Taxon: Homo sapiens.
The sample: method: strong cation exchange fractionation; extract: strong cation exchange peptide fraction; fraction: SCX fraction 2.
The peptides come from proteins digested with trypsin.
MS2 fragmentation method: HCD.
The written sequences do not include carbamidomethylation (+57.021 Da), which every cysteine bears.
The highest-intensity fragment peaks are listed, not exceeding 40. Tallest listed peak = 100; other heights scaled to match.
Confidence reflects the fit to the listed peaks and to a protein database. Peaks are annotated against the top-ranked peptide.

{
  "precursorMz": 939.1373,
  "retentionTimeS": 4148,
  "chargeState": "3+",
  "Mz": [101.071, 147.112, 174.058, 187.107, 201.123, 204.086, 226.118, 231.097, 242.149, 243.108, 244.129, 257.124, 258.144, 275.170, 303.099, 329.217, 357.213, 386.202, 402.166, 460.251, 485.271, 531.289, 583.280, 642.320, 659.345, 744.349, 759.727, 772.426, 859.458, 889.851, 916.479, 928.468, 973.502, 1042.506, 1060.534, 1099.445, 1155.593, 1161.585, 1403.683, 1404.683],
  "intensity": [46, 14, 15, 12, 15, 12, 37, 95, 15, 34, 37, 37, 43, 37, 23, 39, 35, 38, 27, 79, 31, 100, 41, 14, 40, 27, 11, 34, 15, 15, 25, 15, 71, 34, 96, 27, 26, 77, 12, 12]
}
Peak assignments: 147.112 = y1 +K, 275.170 = y2 +Q, 460.251 = y4 +GQ, 531.289 = y5 +A, 659.345 = y6 +Q, 772.426 = y7 +L, 859.458 = y8 +S, 916.479 = y9 +G, 973.502 = y10 +G, 1060.534 = y11 +S, 1161.585 = y12 +T, 1403.683 = y14 +NQ, 187.107 = b2 +VS, 244.129 = b3 +G, 357.213 = b4 +L, 485.271 = b5 +Q, 744.349 = b8 +GSD, 928.468 = b10 +AL, 1042.506 = b11 +N, 1155.593 = b12 +I, 258.144 = y2-NH3, 386.202 = y3-NH3, 642.320 = y6-NH3, 226.118 = b3-H2O, 329.217 = a4, 201.123 = int SL, 242.149 = int LQ, 243.108 = int QN, 257.124 = int QQ, 101.071 = Q immonium, 1404.683 = y14 13C
Best candidate: VSGLQGSDALNIQQNQTSGGSLQAGQQK picked at isotope +1
Chance of being right: 0.90
Modified residues: none
Molecular formula: C114H192N38O45
Monoisotopic mass: 2813.3904 Da
Cleavages seen: 20 of 27
Source protein: Transcription factor Sp1 (SP1, P08047)
Position in protein: 359-386
Protein's organism: Homo sapiens
Precursor neutral mass: 2814.390 Da (M+1 peak)
Order not fixed by the main ion series: V1-S2, G6-D8, A9-L10, N15-Q16, G25-Q26